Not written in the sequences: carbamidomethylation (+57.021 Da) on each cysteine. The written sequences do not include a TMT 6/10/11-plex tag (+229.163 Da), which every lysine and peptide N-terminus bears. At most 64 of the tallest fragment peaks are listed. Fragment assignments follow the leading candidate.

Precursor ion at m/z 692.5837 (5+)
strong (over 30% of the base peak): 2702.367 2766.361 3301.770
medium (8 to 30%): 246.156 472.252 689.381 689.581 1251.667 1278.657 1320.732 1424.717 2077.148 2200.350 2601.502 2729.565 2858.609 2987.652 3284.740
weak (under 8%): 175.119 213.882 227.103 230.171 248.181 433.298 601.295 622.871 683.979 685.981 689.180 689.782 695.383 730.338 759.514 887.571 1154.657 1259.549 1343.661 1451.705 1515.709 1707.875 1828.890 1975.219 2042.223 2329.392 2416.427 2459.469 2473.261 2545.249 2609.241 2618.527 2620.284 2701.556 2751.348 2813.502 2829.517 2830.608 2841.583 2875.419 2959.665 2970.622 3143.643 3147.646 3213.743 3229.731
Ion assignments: 175.12 y1+ +R, 246.16 y2+ +A, 472.25 y4+ +PE, 601.30 y5+ +E, 730.34 y6+ +E, 1259.55 y11+, 1828.89 y14+ +PKD, 2473.26 y18+, 759.51 b3+ +KAT, 887.57 b4+ +Q, 2200.35 b12+, 2329.39 b13+ +E, 2416.43 b14+ +S, 2601.50 b16+ +AN, 2729.57 b17+ +Q, 2858.61 b18+ +E, 2987.65 b19+ +E, 3213.74 b21+ +PE, 2841.58 b18-NH3+, 2970.62 b19-NH3+, 2701.56 a17+, 2830.61 a18+, 2959.67 a19+, 689.18 precursor-NH3^5, 230.17 whole tag, 689.38 precursor-NH3^5 iso1, 689.58 precursor-NH3^5 iso2, 689.78 precursor-NH3^5 iso3
Top hit: KATQVGEKTPKDESANQEEPEAR (prob. 99%)
Elemental formula: C136[13C]16H252N36[15N]4O50; Calculated mass: 3457.8824 Da; Mass error: -0.1 ppm; Share of listed intensity explained: 31%; Cleavages seen: 13 of 22

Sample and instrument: The sample material stems from Homo sapiens. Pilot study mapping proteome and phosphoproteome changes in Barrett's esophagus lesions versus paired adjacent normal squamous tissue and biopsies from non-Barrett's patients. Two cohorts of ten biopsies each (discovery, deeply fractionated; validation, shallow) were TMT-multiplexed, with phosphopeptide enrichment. The sample: material: esophageal biopsy; multiplexed: Barrett's esophagus, paired adjacent normal and non-Barrett's control biopsies. The digestion used trypsin. Data acquired on Q Exactive HF-X. Charge deconvolution was applied to those fragments whose charge was readable.